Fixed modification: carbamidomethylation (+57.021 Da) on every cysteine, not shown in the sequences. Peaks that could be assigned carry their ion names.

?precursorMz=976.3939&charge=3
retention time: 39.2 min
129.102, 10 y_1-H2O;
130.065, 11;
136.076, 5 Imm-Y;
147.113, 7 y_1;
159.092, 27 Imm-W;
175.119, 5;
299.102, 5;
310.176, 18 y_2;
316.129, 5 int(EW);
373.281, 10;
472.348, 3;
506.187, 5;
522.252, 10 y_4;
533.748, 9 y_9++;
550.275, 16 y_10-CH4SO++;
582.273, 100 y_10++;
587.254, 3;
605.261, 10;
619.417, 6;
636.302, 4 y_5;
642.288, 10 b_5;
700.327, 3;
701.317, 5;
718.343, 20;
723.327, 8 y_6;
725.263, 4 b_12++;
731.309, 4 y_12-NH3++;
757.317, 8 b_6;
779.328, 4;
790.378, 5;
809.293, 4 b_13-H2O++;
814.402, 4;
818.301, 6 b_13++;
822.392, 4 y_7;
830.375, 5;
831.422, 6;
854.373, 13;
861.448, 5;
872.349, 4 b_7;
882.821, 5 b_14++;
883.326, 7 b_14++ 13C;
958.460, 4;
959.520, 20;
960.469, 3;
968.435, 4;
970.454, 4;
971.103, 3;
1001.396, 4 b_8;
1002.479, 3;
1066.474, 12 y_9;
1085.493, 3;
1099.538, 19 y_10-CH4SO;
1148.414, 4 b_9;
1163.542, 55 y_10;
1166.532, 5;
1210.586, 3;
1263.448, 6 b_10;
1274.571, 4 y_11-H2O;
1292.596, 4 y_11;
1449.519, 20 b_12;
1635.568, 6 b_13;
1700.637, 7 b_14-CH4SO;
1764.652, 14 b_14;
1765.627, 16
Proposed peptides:
  KPDDWDDEM(ox)DGEWEPPM(ox)VSNPDYK (high, 99%)
Molecular formula: C126H175N29O48S2
Calculated monoisotopic mass: 2926.1586 Da
Mass error: +0.4 ppm
Share of listed intensity explained: 69%
Bonds covered: 16 of 23
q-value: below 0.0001
Observed mass: 2926.160 Da
Stretches of unproven order: K1-W5, G11-E12, P16-M17, P21-D22

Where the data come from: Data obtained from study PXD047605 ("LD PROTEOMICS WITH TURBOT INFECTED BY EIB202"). Sample organism: Scophthalmus maximus. Sample details: material: liver lipid droplets; time: 48 hours post-injection; treatment: PBS injection (control). Digest: trypsin. Fragmentation: HCD; instrument: Q Exactive HF.